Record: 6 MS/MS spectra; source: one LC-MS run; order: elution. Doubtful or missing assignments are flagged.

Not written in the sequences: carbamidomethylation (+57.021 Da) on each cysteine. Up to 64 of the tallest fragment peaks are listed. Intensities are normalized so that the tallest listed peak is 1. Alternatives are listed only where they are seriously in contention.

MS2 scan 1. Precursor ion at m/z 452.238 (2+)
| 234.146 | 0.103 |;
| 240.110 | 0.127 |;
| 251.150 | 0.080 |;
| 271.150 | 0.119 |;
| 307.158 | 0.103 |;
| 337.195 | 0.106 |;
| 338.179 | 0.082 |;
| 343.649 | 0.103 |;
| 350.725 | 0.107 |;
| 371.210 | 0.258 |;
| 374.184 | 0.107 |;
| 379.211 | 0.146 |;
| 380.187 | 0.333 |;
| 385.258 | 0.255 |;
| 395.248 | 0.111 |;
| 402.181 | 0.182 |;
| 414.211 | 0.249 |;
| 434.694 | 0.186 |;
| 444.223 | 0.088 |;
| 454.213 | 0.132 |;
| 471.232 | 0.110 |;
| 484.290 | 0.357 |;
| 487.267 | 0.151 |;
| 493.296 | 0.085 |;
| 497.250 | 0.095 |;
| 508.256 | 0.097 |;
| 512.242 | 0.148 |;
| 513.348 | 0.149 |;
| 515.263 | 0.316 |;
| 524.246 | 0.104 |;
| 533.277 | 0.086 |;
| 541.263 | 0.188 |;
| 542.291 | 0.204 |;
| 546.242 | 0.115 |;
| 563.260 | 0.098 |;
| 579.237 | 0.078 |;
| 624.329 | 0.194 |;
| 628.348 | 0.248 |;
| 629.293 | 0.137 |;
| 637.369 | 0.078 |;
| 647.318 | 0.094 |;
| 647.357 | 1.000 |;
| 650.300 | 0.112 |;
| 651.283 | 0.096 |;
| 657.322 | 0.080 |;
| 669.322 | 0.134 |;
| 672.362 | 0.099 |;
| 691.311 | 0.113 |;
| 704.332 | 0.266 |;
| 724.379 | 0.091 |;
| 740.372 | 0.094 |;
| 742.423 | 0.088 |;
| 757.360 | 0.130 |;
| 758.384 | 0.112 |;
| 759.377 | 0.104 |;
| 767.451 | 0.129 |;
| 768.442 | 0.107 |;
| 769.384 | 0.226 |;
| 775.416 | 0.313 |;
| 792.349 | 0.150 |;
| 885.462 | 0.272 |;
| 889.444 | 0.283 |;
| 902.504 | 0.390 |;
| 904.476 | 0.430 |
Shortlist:
  QQYIHSK (confidence 95%)
Bonds covered: 6 of 6
Labelled peaks:
| 234.146 | 0.103 | (y2);
| 240.110 | 0.127 | (?);
| 251.150 | 0.080 | (?);
| 271.150 | 0.119 | (?);
| 307.158 | 0.103 | (?);
| 337.195 | 0.106 | (?);
| 338.179 | 0.082 | (?);
| 343.649 | 0.103 | (?);
| 350.725 | 0.107 | (?);
| 371.210 | 0.258 | (y3);
| 374.184 | 0.107 | (?);
| 379.211 | 0.146 | (y6-18^2);
| 380.187 | 0.333 | (?);
| 385.258 | 0.255 | (?);
| 395.248 | 0.111 | (?);
| 402.181 | 0.182 | (b3-18);
| 414.211 | 0.249 | (?);
| 434.694 | 0.186 | (?);
| 444.223 | 0.088 | (?);
| 454.213 | 0.132 | (?);
| 471.232 | 0.110 | (?);
| 484.290 | 0.357 | (y4);
| 487.267 | 0.151 | (?);
| 493.296 | 0.085 | (?);
| 497.250 | 0.095 | (?);
| 508.256 | 0.097 | (?);
| 512.242 | 0.148 | (?);
| 513.348 | 0.149 | (?);
| 515.263 | 0.316 | (b4-18);
| 524.246 | 0.104 | (?);
| 533.277 | 0.086 | (b4);
| 541.263 | 0.188 | (?);
| 542.291 | 0.204 | (?);
| 546.242 | 0.115 | (?);
| 563.260 | 0.098 | (?);
| 579.237 | 0.078 | (?);
| 624.329 | 0.194 | (?);
| 628.348 | 0.248 | (?);
| 629.293 | 0.137 | (?);
| 637.369 | 0.078 | (?);
| 647.318 | 0.094 | (?);
| 647.357 | 1.000 | (y5);
| 650.300 | 0.112 | (?);
| 651.283 | 0.096 | (?);
| 657.322 | 0.080 | (?);
| 669.322 | 0.134 | (?);
| 672.362 | 0.099 | (?);
| 691.311 | 0.113 | (?);
| 704.332 | 0.266 | (?);
| 724.379 | 0.091 | (?);
| 740.372 | 0.094 | (?);
| 742.423 | 0.088 | (?);
| 757.360 | 0.130 | (b6);
| 758.384 | 0.112 | (y6-17);
| 759.377 | 0.104 | (?);
| 767.451 | 0.129 | (?);
| 768.442 | 0.107 | (?);
| 769.384 | 0.226 | (?);
| 775.416 | 0.313 | (y6);
| 792.349 | 0.150 | (?);
| 885.462 | 0.272 | (?);
| 889.444 | 0.283 | (?);
| 902.504 | 0.390 | (?);
| 904.476 | 0.430 | (?)

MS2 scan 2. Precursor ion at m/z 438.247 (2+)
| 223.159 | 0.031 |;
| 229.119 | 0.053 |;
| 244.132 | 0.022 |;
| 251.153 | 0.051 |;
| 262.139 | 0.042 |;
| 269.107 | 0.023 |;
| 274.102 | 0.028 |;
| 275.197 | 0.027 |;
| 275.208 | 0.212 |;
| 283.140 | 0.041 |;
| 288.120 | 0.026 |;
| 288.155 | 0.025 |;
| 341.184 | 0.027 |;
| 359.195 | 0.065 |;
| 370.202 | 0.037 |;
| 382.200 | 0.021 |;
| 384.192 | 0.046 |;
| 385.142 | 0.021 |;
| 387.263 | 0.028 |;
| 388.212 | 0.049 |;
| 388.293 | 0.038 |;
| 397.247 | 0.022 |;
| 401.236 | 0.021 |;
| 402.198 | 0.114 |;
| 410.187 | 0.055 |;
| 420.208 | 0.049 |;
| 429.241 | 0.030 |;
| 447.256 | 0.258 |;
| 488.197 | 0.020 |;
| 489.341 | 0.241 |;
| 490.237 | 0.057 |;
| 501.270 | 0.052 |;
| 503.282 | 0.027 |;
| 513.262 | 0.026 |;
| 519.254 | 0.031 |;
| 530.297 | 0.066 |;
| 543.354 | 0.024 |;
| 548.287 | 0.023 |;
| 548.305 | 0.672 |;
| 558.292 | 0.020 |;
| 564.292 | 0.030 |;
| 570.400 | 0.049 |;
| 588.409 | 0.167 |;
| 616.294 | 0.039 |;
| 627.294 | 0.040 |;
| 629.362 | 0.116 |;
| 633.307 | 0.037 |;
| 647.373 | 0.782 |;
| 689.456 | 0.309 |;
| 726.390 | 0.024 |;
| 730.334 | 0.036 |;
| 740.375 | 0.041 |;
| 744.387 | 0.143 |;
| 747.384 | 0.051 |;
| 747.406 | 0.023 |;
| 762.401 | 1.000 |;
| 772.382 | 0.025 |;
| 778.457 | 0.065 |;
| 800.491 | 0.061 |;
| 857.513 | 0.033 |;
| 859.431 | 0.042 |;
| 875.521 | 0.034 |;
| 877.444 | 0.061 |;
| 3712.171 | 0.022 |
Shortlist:
  LDVTGDKK (confidence 95%)
Bonds covered: 5 of 7
Labelled peaks:
| 223.159 | 0.031 | (?);
| 229.119 | 0.053 | (b2);
| 244.132 | 0.022 | (int DK);
| 251.153 | 0.051 | (?);
| 262.139 | 0.042 | (?);
| 269.107 | 0.023 | (?);
| 274.102 | 0.028 | (int TGD);
| 275.197 | 0.027 | (?);
| 275.208 | 0.212 | (y2);
| 283.140 | 0.041 | (?);
| 288.120 | 0.026 | (?);
| 288.155 | 0.025 | (?);
| 341.184 | 0.027 | (?);
| 359.195 | 0.065 | (?);
| 370.202 | 0.037 | (?);
| 382.200 | 0.021 | (?);
| 384.192 | 0.046 | (?);
| 385.142 | 0.021 | (?);
| 387.263 | 0.028 | (?);
| 388.212 | 0.049 | (?);
| 388.293 | 0.038 | (?);
| 397.247 | 0.022 | (?);
| 401.236 | 0.021 | (?);
| 402.198 | 0.114 | (int TGDK);
| 410.187 | 0.055 | (?);
| 420.208 | 0.049 | (?);
| 429.241 | 0.030 | (?);
| 447.256 | 0.258 | (y4);
| 488.197 | 0.020 | (?);
| 489.341 | 0.241 | (?);
| 490.237 | 0.057 | (?);
| 501.270 | 0.052 | (?);
| 503.282 | 0.027 | (?);
| 513.262 | 0.026 | (?);
| 519.254 | 0.031 | (?);
| 530.297 | 0.066 | (y5-18);
| 543.354 | 0.024 | (?);
| 548.287 | 0.023 | (?);
| 548.305 | 0.672 | (y5);
| 558.292 | 0.020 | (?);
| 564.292 | 0.030 | (?);
| 570.400 | 0.049 | (?);
| 588.409 | 0.167 | (?);
| 616.294 | 0.039 | (?);
| 627.294 | 0.040 | (?);
| 629.362 | 0.116 | (y6-18);
| 633.307 | 0.037 | (?);
| 647.373 | 0.782 | (y6);
| 689.456 | 0.309 | (?);
| 726.390 | 0.024 | (?);
| 730.334 | 0.036 | (?);
| 740.375 | 0.041 | (?);
| 744.387 | 0.143 | (y7-18);
| 747.384 | 0.051 | (?);
| 747.406 | 0.023 | (?);
| 762.401 | 1.000 | (y7);
| 772.382 | 0.025 | (?);
| 778.457 | 0.065 | (?);
| 800.491 | 0.061 | (?);
| 857.513 | 0.033 | (?);
| 859.431 | 0.042 | (?);
| 875.521 | 0.034 | (?);
| 877.444 | 0.061 | (?);
| 3712.171 | 0.022 | (?)

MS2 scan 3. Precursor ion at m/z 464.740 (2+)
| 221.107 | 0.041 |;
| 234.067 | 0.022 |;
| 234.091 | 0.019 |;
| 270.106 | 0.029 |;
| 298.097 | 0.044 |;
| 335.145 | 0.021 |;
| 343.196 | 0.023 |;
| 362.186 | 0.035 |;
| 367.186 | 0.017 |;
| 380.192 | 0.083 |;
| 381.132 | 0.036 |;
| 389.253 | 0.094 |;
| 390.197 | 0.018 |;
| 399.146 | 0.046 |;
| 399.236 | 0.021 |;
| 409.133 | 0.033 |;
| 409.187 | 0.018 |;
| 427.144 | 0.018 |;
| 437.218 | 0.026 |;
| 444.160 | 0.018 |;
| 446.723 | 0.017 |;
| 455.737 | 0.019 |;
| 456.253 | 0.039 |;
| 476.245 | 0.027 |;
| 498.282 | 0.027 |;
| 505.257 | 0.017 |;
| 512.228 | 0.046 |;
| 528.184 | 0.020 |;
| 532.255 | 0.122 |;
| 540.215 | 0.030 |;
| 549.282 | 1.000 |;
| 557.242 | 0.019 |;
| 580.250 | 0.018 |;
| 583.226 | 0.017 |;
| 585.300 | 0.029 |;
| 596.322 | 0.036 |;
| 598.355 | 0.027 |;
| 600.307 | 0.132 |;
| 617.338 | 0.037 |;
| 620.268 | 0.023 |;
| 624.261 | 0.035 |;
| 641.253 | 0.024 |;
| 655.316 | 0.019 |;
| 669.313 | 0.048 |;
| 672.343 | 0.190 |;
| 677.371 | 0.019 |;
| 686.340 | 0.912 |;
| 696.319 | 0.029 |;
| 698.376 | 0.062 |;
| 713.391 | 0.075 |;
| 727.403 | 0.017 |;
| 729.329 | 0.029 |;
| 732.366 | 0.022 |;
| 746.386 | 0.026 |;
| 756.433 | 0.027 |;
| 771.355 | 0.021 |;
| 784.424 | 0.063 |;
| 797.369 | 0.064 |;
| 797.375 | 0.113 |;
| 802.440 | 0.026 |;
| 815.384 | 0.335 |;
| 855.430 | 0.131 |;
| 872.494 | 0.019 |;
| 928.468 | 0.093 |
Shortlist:
  LEHCTLR (confidence 80%)
Labelled peaks:
| 221.107 | 0.041 | (?);
| 234.067 | 0.022 | (?);
| 234.091 | 0.019 | (?);
| 270.106 | 0.029 | (?);
| 298.097 | 0.044 | (int HC);
| 335.145 | 0.021 | (?);
| 343.196 | 0.023 | (?);
| 362.186 | 0.035 | (b3-18);
| 367.186 | 0.017 | (?);
| 380.192 | 0.083 | (b3);
| 381.132 | 0.036 | (int HCT-18);
| 389.253 | 0.094 | (y3);
| 390.197 | 0.018 | (?);
| 399.146 | 0.046 | (int HCT);
| 399.236 | 0.021 | (?);
| 409.133 | 0.033 | (?);
| 409.187 | 0.018 | (?);
| 427.144 | 0.018 | (?);
| 437.218 | 0.026 | (?);
| 444.160 | 0.018 | (?);
| 446.723 | 0.017 | (?);
| 455.737 | 0.019 | (p-18^2);
| 456.253 | 0.039 | (?);
| 476.245 | 0.027 | (?);
| 498.282 | 0.027 | (?);
| 505.257 | 0.017 | (?);
| 512.228 | 0.046 | (int HCTL);
| 528.184 | 0.020 | (int EHCT);
| 532.255 | 0.122 | (y4-17);
| 540.215 | 0.030 | (?);
| 549.282 | 1.000 | (y4);
| 557.242 | 0.019 | (?);
| 580.250 | 0.018 | (?);
| 583.226 | 0.017 | (?);
| 585.300 | 0.029 | (?);
| 596.322 | 0.036 | (?);
| 598.355 | 0.027 | (?);
| 600.307 | 0.132 | (?);
| 617.338 | 0.037 | (?);
| 620.268 | 0.023 | (?);
| 624.261 | 0.035 | (?);
| 641.253 | 0.024 | (?);
| 655.316 | 0.019 | (?);
| 669.313 | 0.048 | (y5-17);
| 672.343 | 0.190 | (?);
| 677.371 | 0.019 | (?);
| 686.340 | 0.912 | (y5);
| 696.319 | 0.029 | (?);
| 698.376 | 0.062 | (?);
| 713.391 | 0.075 | (?);
| 727.403 | 0.017 | (?);
| 729.329 | 0.029 | (?);
| 732.366 | 0.022 | (?);
| 746.386 | 0.026 | (?);
| 756.433 | 0.027 | (?);
| 771.355 | 0.021 | (?);
| 784.424 | 0.063 | (?);
| 797.369 | 0.064 | (?);
| 797.375 | 0.113 | (y6-18);
| 802.440 | 0.026 | (?);
| 815.384 | 0.335 | (y6);
| 855.430 | 0.131 | (?);
| 872.494 | 0.019 | (?);
| 928.468 | 0.093 | (p)

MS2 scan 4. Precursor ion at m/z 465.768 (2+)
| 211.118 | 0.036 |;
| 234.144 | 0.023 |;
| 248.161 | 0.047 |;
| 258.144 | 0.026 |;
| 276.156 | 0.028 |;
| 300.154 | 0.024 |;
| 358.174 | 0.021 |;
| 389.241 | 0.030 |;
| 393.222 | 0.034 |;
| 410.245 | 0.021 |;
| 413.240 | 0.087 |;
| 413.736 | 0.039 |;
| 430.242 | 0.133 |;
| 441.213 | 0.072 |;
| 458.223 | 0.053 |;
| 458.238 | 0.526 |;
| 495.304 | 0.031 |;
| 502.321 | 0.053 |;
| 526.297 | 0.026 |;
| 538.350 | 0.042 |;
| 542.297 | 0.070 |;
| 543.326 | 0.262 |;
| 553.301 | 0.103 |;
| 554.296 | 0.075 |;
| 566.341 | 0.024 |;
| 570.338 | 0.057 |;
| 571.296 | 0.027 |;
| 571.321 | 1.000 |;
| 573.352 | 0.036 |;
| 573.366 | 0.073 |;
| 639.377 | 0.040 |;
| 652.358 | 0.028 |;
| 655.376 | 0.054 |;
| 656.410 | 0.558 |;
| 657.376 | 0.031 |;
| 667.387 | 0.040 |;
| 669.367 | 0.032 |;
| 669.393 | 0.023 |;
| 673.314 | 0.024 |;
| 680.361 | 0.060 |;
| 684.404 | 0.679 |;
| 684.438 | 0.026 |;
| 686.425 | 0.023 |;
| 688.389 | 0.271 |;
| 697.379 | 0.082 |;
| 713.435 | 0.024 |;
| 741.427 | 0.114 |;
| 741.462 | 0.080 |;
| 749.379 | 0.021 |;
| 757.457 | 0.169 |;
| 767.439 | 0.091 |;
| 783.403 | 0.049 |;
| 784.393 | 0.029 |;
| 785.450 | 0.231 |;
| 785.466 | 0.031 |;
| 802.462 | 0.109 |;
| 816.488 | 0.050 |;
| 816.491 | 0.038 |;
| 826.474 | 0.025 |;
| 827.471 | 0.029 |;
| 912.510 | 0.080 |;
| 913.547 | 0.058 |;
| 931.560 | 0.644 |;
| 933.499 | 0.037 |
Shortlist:
  NKDALLEK (confidence 85%)
Bonds covered: 6 of 7
Labelled peaks:
| 211.118 | 0.036 | (?);
| 234.144 | 0.023 | (?);
| 248.161 | 0.047 | (?);
| 258.144 | 0.026 | (y2-18);
| 276.156 | 0.028 | (y2);
| 300.154 | 0.024 | (?);
| 358.174 | 0.021 | (b3);
| 389.241 | 0.030 | (y3);
| 393.222 | 0.034 | (?);
| 410.245 | 0.021 | (?);
| 413.240 | 0.087 | (?);
| 413.736 | 0.039 | (?);
| 430.242 | 0.133 | (?);
| 441.213 | 0.072 | (?);
| 458.223 | 0.053 | (?);
| 458.238 | 0.526 | (?);
| 495.304 | 0.031 | (?);
| 502.321 | 0.053 | (y4);
| 526.297 | 0.026 | (?);
| 538.350 | 0.042 | (?);
| 542.297 | 0.070 | (b5);
| 543.326 | 0.262 | (?);
| 553.301 | 0.103 | (?);
| 554.296 | 0.075 | (?);
| 566.341 | 0.024 | (?);
| 570.338 | 0.057 | (?);
| 571.296 | 0.027 | (?);
| 571.321 | 1.000 | (?);
| 573.352 | 0.036 | (?);
| 573.366 | 0.073 | (y5);
| 639.377 | 0.040 | (?);
| 652.358 | 0.028 | (?);
| 655.376 | 0.054 | (b6);
| 656.410 | 0.558 | (?);
| 657.376 | 0.031 | (?);
| 667.387 | 0.040 | (?);
| 669.367 | 0.032 | (?);
| 669.393 | 0.023 | (?);
| 673.314 | 0.024 | (?);
| 680.361 | 0.060 | (?);
| 684.404 | 0.679 | (?);
| 684.438 | 0.026 | (?);
| 686.425 | 0.023 | (?);
| 688.389 | 0.271 | (y6);
| 697.379 | 0.082 | (?);
| 713.435 | 0.024 | (?);
| 741.427 | 0.114 | (?);
| 741.462 | 0.080 | (?);
| 749.379 | 0.021 | (?);
| 757.457 | 0.169 | (?);
| 767.439 | 0.091 | (?);
| 783.403 | 0.049 | (?);
| 784.393 | 0.029 | (?);
| 785.450 | 0.231 | (?);
| 785.466 | 0.031 | (?);
| 802.462 | 0.109 | (?);
| 816.488 | 0.050 | (y7);
| 816.491 | 0.038 | (?);
| 826.474 | 0.025 | (?);
| 827.471 | 0.029 | (?);
| 912.510 | 0.080 | (?);
| 913.547 | 0.058 | (?);
| 931.560 | 0.644 | (?);
| 933.499 | 0.037 | (?)

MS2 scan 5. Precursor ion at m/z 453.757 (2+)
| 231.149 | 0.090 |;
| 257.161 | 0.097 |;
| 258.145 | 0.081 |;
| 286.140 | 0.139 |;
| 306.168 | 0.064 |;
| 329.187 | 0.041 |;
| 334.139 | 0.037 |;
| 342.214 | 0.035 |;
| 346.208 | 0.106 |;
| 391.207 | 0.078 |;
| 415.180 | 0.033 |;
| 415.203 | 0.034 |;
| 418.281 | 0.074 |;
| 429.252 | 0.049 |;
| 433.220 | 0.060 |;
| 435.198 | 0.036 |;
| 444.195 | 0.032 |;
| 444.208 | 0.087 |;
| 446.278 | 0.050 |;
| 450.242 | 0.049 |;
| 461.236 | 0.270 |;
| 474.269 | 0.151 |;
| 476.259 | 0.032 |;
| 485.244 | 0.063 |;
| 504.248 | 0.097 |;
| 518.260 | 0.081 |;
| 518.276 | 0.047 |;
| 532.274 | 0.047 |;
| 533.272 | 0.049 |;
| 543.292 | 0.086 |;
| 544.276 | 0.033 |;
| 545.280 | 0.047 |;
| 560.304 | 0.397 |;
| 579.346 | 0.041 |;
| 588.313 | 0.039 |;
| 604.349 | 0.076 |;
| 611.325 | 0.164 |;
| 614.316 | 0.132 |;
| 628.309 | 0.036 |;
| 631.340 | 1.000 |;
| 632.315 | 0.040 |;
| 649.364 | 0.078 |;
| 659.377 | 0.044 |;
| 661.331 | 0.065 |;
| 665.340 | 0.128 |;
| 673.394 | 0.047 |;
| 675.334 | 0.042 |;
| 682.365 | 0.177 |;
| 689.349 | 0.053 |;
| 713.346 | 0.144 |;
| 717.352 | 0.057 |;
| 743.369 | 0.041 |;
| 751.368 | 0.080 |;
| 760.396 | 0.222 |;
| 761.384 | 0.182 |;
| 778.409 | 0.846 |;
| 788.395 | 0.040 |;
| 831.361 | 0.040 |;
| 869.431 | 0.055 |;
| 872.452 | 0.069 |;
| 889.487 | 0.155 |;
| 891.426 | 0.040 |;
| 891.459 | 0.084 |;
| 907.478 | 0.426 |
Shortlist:
  KFAVDAQK (confidence 98%)
Bonds covered: 6 of 7
Labelled peaks:
| 231.149 | 0.090 | (?);
| 257.161 | 0.097 | (y2-18);
| 258.145 | 0.081 | (y2-17);
| 286.140 | 0.139 | (int AVD);
| 306.168 | 0.064 | (?);
| 329.187 | 0.041 | (?);
| 334.139 | 0.037 | (?);
| 342.214 | 0.035 | (?);
| 346.208 | 0.106 | (y3);
| 391.207 | 0.078 | (?);
| 415.180 | 0.033 | (?);
| 415.203 | 0.034 | (?);
| 418.281 | 0.074 | (a4);
| 429.252 | 0.049 | (b4-17);
| 433.220 | 0.060 | (?);
| 435.198 | 0.036 | (?);
| 444.195 | 0.032 | (?);
| 444.208 | 0.087 | (y4-17);
| 446.278 | 0.050 | (b4);
| 450.242 | 0.049 | (?);
| 461.236 | 0.270 | (y4);
| 474.269 | 0.151 | (?);
| 476.259 | 0.032 | (?);
| 485.244 | 0.063 | (?);
| 504.248 | 0.097 | (?);
| 518.260 | 0.081 | (?);
| 518.276 | 0.047 | (?);
| 532.274 | 0.047 | (?);
| 533.272 | 0.049 | (?);
| 543.292 | 0.086 | (b5-18);
| 544.276 | 0.033 | (b5-17);
| 545.280 | 0.047 | (?);
| 560.304 | 0.397 | (y5);
| 579.346 | 0.041 | (?);
| 588.313 | 0.039 | (?);
| 604.349 | 0.076 | (?);
| 611.325 | 0.164 | (?);
| 614.316 | 0.132 | (y6-17);
| 628.309 | 0.036 | (?);
| 631.340 | 1.000 | (y6);
| 632.315 | 0.040 | (?);
| 649.364 | 0.078 | (?);
| 659.377 | 0.044 | (?);
| 661.331 | 0.065 | (?);
| 665.340 | 0.128 | (?);
| 673.394 | 0.047 | (?);
| 675.334 | 0.042 | (?);
| 682.365 | 0.177 | (?);
| 689.349 | 0.053 | (?);
| 713.346 | 0.144 | (?);
| 717.352 | 0.057 | (?);
| 743.369 | 0.041 | (b7-17);
| 751.368 | 0.080 | (?);
| 760.396 | 0.222 | (b7);
| 761.384 | 0.182 | (y7-17);
| 778.409 | 0.846 | (y7);
| 788.395 | 0.040 | (?);
| 831.361 | 0.040 | (?);
| 869.431 | 0.055 | (?);
| 872.452 | 0.069 | (?);
| 889.487 | 0.155 | (?);
| 891.426 | 0.040 | (?);
| 891.459 | 0.084 | (?);
| 907.478 | 0.426 | (?)

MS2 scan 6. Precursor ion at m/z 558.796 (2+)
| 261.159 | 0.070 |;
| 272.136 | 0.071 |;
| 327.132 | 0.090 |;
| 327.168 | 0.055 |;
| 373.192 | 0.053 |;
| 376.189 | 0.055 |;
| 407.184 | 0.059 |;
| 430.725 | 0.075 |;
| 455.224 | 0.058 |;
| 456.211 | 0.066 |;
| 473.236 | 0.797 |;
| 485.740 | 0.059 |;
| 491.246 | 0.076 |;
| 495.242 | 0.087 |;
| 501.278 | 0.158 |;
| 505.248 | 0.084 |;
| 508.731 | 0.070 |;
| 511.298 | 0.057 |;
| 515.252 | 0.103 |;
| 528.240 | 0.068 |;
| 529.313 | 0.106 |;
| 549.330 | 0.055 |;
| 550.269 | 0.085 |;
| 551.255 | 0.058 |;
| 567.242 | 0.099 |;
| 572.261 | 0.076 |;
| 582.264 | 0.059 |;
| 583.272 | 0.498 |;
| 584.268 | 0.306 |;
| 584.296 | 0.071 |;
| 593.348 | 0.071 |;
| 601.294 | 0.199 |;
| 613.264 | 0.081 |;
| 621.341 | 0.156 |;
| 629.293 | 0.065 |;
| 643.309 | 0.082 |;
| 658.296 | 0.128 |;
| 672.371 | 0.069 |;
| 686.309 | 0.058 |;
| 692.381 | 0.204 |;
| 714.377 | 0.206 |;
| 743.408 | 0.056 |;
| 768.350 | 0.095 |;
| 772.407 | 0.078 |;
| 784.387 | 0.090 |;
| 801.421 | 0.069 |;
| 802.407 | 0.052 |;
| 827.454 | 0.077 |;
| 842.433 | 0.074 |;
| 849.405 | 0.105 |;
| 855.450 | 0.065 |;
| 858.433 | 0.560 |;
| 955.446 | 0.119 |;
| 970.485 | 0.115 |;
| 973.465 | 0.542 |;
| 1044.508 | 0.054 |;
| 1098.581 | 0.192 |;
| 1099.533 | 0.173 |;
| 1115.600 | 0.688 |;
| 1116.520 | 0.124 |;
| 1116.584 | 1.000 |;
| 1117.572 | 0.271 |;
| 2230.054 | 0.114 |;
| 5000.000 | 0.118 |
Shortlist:
  DRHVLAYDK (confidence 85%)
Bonds covered: 6 of 8
Labelled peaks:
| 261.159 | 0.070 | (?);
| 272.136 | 0.071 | (b2);
| 327.132 | 0.090 | (?);
| 327.168 | 0.055 | (?);
| 373.192 | 0.053 | (?);
| 376.189 | 0.055 | (?);
| 407.184 | 0.059 | (y3-18);
| 430.725 | 0.075 | (?);
| 455.224 | 0.058 | (?);
| 456.211 | 0.066 | (?);
| 473.236 | 0.797 | (?);
| 485.740 | 0.059 | (b8^2);
| 491.246 | 0.076 | (?);
| 495.242 | 0.087 | (?);
| 501.278 | 0.158 | (y8^2);
| 505.248 | 0.084 | (?);
| 508.731 | 0.070 | (?);
| 511.298 | 0.057 | (?);
| 515.252 | 0.103 | (?);
| 528.240 | 0.068 | (?);
| 529.313 | 0.106 | (?);
| 549.330 | 0.055 | (?);
| 550.269 | 0.085 | (p-17^2);
| 551.255 | 0.058 | (?);
| 567.242 | 0.099 | (?);
| 572.261 | 0.076 | (?);
| 582.264 | 0.059 | (?);
| 583.272 | 0.498 | (?);
| 584.268 | 0.306 | (?);
| 584.296 | 0.071 | (?);
| 593.348 | 0.071 | (a5);
| 601.294 | 0.199 | (?);
| 613.264 | 0.081 | (?);
| 621.341 | 0.156 | (b5);
| 629.293 | 0.065 | (?);
| 643.309 | 0.082 | (?);
| 658.296 | 0.128 | (?);
| 672.371 | 0.069 | (?);
| 686.309 | 0.058 | (?);
| 692.381 | 0.204 | (b6);
| 714.377 | 0.206 | (?);
| 743.408 | 0.056 | (?);
| 768.350 | 0.095 | (?);
| 772.407 | 0.078 | (?);
| 784.387 | 0.090 | (?);
| 801.421 | 0.069 | (?);
| 802.407 | 0.052 | (?);
| 827.454 | 0.077 | (y7-18);
| 842.433 | 0.074 | (?);
| 849.405 | 0.105 | (?);
| 855.450 | 0.065 | (b7);
| 858.433 | 0.560 | (?);
| 955.446 | 0.119 | (?);
| 970.485 | 0.115 | (b8);
| 973.465 | 0.542 | (?);
| 1044.508 | 0.054 | (?);
| 1098.581 | 0.192 | (?);
| 1099.533 | 0.173 | (?);
| 1115.600 | 0.688 | (?);
| 1116.520 | 0.124 | (?);
| 1116.584 | 1.000 | (p);
| 1117.572 | 0.271 | (?);
| 2230.054 | 0.114 | (?);
| 5000.000 | 0.118 | (?)

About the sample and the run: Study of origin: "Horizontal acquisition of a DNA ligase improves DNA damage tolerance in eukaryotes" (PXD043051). Sample source (organism): Adineta vaga. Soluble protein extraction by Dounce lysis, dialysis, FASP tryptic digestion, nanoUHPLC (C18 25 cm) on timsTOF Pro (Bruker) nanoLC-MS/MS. Conditions of this sample: material: whole animal soluble protein extract. Digestion protease: trypsin. MS used: timsTOF Pro.